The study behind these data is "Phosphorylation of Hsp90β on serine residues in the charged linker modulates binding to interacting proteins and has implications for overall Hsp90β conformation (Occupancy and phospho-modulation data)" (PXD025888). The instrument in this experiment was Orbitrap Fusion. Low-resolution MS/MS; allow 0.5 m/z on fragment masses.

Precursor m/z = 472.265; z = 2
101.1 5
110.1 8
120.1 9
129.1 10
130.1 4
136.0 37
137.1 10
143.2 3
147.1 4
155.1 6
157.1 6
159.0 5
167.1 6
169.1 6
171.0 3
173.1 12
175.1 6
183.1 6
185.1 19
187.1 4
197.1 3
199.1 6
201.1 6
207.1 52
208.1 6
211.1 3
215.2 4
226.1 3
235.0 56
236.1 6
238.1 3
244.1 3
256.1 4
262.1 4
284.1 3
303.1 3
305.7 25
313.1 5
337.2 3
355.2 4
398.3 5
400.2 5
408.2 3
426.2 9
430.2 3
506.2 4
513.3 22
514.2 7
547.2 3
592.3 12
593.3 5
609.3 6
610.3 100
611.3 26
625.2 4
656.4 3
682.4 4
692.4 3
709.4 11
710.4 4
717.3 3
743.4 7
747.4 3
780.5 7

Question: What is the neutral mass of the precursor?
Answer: 942.515 Da, obtained as 2 × (m/z − 1.00728).

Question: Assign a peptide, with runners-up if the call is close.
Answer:
  YAVPSAGLR(+10) | 99%

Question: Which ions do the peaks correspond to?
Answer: 167.1 (y1-18), 185.1 (y1), 207.1 (a2), 235.0 (b2), 305.7 (y6^2), 337.2 (y3-18), 355.2 (y3), 426.2 (y4), 513.3 (y5), 514.2 (y5 isotope), 592.3 (y6-18), 610.3 (y6), 611.3 (y6 isotope), 692.4 (y7-17), 709.4 (y7), 710.4 (y7 isotope), 780.5 (y8)

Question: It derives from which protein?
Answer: DNA-dependent protein kinase catalytic subunit (PRKDC, P78527), residues 265 to 273.